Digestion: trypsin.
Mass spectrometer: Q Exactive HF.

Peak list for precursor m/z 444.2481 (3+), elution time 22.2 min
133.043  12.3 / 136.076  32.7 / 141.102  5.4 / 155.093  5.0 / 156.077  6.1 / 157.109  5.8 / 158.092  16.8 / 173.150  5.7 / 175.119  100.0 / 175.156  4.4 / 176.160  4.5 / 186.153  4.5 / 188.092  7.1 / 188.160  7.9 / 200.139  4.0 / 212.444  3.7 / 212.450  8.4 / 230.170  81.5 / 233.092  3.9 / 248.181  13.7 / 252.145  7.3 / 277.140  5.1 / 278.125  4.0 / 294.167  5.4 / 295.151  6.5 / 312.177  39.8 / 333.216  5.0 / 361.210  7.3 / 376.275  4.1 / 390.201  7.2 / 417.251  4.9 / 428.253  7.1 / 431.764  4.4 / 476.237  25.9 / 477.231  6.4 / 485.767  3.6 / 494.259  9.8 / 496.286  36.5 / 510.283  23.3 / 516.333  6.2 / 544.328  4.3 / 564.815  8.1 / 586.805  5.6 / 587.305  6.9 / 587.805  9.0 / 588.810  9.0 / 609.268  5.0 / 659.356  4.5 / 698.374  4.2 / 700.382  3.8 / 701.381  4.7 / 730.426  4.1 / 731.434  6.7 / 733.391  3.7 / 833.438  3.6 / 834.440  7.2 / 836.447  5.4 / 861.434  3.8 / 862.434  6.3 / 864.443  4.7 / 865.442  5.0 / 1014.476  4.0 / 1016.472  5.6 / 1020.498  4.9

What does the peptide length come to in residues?
A total of 7 residues.

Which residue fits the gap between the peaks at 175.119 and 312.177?
Gap of 137.058 observed, consistent with residue mass 137.059 for histidine (H).

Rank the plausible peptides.
[+229.1629]-MDK[+229.1629]GEHR 0.98

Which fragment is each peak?
y_1-H2O 157.109
y_1-NH3 158.092
y_1 175.119
cleaved tag 230.170
y_2-H2O 294.167
y_2-NH3 295.151
y_2 312.177
a_1 333.216
b_1 361.210
b_3²⁺ 417.251
y_5²⁺ 428.253
b_2 476.237
y_6²⁺ 485.767
b_5²⁺ 510.283
K[+229.1629]GE internal 544.328
DK[+229.1629]GE internal 659.356

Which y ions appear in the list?
y1, y2, y5 and y6.

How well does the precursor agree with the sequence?
The error is -0.3 ppm relative to the theoretical m/z of 444.2482.

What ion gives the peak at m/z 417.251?
At m/z 417.251: b_3²⁺, corresponding to the first 3 residues (MDK), charge 2+.

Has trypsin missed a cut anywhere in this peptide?
1 found, after K3.